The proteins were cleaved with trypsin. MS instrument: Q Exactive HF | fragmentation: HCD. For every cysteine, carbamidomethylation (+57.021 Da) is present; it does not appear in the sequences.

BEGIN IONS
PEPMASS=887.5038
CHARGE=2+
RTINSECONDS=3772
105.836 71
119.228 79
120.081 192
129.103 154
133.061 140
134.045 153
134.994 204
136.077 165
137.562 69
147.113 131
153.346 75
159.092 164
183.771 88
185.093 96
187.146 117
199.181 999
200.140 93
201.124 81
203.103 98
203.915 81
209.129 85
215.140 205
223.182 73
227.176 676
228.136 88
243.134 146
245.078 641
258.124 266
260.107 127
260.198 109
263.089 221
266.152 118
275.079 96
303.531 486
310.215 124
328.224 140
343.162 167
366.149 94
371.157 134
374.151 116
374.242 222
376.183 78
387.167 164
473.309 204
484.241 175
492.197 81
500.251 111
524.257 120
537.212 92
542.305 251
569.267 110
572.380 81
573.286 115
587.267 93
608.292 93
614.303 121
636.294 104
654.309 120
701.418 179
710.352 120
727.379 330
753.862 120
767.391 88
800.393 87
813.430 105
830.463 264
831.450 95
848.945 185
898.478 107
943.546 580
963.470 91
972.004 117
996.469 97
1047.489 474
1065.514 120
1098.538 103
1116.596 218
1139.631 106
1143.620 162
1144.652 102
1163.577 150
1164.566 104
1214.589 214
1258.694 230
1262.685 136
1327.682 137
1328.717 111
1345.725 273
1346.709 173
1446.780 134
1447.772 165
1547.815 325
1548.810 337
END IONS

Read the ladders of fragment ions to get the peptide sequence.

The precursor ion at m/z 887.5038 carries charge 2+, so its neutral mass is 1772.993 Da.

y ions: C-terminus first, starting mass water plus a proton (19.018):
y1 147.113: +128.095 = K
y2 260.198: +113.085 = L/I
y3 374.242: +114.044 = N
y4 473.309: +99.067 = V
y5 572.380: +99.071 = V
y6 701.418: +129.038 = E
y7 830.463: +129.045 = E
y8 943.546: +113.083 = L/I
y? 1258.694: +315.148 = an unread stretch
y? 1345.725: +87.031 = S
y? 1446.780: +101.055 = T
y? 1547.815: +101.035 = T
Step from the final y ion to the whole peptide (MH+): 226.19 = tentatively L/I + L/I

b ions read from the N-terminal end; the starting point is a proton (1.007):
b2 227.176: +226.169 = tentatively L/I + L/I
b3 328.224: +101.048 = T
b? 831.450: +503.226 = an unread stretch

Sequence with mass gaps: (226.169 Da)TTS(315.148 Da)LEEVVNLK. Mass does not tell L from I, so L stands for either.

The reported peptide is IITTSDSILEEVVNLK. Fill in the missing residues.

226.169 = II (calculated 226.168)
315.148 = DSI (calculated 315.143)
Total: 1772.977 Da calculated, 1772.993 Da from the precursor.

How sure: very high
Ion assignments: 129.103 = y(1)-18, 147.113 = y(1), 199.181 = a(2), 227.176 = b(2), 260.198 = y(2), 310.215 = b(3)-18, 328.224 = b(3), 374.242 = y(3), 473.309 = y(4), 572.380 = y(5), 701.418 = y(6), 813.430 = b(8)-18, 830.463 = y(7), 831.450 = b(8), 943.546 = y(8), 1258.694 = y(11), 1345.725 = y(12), 1446.780 = y(13), 1447.772 = y(13) iso1, 1547.815 = y(14), 1548.810 = y(14) iso1